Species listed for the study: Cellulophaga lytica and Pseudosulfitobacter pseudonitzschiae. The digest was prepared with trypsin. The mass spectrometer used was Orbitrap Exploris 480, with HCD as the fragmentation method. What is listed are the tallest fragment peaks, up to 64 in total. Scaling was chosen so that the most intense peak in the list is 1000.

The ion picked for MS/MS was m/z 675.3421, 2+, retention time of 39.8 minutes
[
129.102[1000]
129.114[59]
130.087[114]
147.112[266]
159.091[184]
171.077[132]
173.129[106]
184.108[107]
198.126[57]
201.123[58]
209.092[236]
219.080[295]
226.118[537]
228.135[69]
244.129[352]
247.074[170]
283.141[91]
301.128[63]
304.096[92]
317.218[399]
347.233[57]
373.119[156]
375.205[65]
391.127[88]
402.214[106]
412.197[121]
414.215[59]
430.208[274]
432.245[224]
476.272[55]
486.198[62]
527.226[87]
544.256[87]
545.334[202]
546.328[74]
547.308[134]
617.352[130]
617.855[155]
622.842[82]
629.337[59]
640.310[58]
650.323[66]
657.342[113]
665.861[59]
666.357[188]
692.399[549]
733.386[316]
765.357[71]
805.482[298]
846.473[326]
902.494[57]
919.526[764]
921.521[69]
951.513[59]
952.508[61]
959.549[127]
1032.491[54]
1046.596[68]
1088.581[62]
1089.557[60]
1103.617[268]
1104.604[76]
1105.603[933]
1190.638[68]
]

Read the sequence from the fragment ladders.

Precursor m/z = 675.3421, charge = 2+, neutral mass = 1348.670 Da.

Here is the y series, read from the C-terminus and starting from water plus a proton (19.018):
y1 147.112: +128.094 = K
y3 347.233: +200.121 = a gap consistent with L/I + S, or T + V
y4 476.272: +129.039 = E
y5 547.308: +71.036 = A
y6 733.386: +186.078 = W
y7 846.473: +113.087 = L/I
y8 959.549: +113.076 = L/I
y9 1046.596: +87.047 = S
y10 1103.617: +57.021 = G
Delta (MH+ - last y): 246.06 = a gap consistent with D + M

b ions, from the N-terminus, starting at a proton (1.007):
b2 247.074: +246.067 = a gap consistent with D + M
b3 304.096: +57.022 = G
b4 391.127: +87.031 = S

These singly charged ions give only part of the sequence: [246.067]GSLLWAE[200.121]K. L = Leu or Ile.

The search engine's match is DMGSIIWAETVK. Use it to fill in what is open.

DM weighs 246.067, for the gap of 246.067.
TV weighs 200.116, for the gap of 200.121.
The peptide's calculated mass is 1348.670 Da.

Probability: 99%
Fragment annotation: y1-H2O 129.102; y7 846.473; y6 733.386; a2 219.080; y10 1103.617; y1 147.112; Imm-W 159.091; b2 247.074; b4-H2O 373.119; y5 547.308; y8 959.549; y1-NH3 130.087; b3 304.096; b4 391.127; y9 1046.596; b5-H2O 486.198; y3 347.233; y4 476.272